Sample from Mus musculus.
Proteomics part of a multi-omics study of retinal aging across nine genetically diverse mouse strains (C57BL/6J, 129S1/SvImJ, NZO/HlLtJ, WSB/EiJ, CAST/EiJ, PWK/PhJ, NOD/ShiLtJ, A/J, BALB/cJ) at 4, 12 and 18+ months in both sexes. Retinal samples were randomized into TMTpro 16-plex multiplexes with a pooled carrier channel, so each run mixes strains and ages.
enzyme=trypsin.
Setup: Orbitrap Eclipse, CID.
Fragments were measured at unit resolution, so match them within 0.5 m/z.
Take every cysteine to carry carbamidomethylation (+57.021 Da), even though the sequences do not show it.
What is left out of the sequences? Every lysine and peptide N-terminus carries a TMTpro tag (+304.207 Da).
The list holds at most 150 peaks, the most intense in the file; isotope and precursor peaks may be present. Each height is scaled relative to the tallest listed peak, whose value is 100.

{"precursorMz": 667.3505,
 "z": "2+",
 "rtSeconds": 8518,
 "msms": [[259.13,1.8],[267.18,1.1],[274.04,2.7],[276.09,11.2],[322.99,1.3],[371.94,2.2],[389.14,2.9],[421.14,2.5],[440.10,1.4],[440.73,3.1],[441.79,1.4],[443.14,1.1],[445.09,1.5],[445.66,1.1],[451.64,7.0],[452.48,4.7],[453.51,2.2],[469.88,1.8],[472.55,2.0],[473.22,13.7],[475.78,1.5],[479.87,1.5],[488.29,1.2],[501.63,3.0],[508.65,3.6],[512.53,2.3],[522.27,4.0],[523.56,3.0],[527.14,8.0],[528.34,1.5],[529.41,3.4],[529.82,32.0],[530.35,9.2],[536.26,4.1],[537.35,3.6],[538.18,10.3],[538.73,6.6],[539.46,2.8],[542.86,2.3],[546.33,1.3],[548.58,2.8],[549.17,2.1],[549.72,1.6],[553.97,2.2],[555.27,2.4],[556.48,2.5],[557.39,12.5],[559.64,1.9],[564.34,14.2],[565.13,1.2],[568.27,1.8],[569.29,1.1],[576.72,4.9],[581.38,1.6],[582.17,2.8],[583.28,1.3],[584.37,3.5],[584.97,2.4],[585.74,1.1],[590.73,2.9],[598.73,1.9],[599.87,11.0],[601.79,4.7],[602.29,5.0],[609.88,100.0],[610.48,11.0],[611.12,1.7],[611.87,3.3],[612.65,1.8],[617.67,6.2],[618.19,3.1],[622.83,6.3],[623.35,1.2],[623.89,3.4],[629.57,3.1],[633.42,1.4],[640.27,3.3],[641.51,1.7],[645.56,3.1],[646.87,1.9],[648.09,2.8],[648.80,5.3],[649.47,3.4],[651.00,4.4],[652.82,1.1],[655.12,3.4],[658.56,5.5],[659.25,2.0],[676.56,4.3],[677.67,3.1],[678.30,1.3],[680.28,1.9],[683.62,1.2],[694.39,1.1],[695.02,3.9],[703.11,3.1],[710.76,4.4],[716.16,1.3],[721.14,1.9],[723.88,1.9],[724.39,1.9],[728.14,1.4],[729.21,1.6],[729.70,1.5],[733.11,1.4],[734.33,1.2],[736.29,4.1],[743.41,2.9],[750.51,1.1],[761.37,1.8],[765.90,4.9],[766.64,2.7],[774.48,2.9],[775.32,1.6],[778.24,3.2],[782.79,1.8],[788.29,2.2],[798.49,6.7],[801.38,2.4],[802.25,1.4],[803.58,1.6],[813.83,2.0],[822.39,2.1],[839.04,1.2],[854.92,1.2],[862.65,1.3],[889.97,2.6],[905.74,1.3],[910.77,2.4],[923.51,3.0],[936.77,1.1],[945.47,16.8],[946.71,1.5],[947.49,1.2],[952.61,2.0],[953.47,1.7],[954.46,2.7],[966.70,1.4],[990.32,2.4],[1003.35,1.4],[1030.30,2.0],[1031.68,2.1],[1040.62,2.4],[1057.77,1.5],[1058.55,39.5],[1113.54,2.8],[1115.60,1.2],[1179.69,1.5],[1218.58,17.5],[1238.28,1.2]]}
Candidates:
  FAQFFLCP (prob. 0.99)
Chemical formula: C59[13C]7H93N11[15N]2O14S
Explained intensity: 16%
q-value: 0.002
Protein match: Insulin-degrading enzyme (Ide, Q9JHR7)
Species: Mus musculus
Observed mass: 1332.686 Da
Specificity: one end was not made by the enzyme
Residues whose order the peaks leave open: F1-F4
Explained peaks: 276.09 -> y(2), 389.14 -> y(3), 536.26 -> y(4), 798.49 -> b(4), 945.47 -> b(5), 1040.62 -> b(6)-H2O, 1058.55 -> b(6), 1218.58 -> b(7)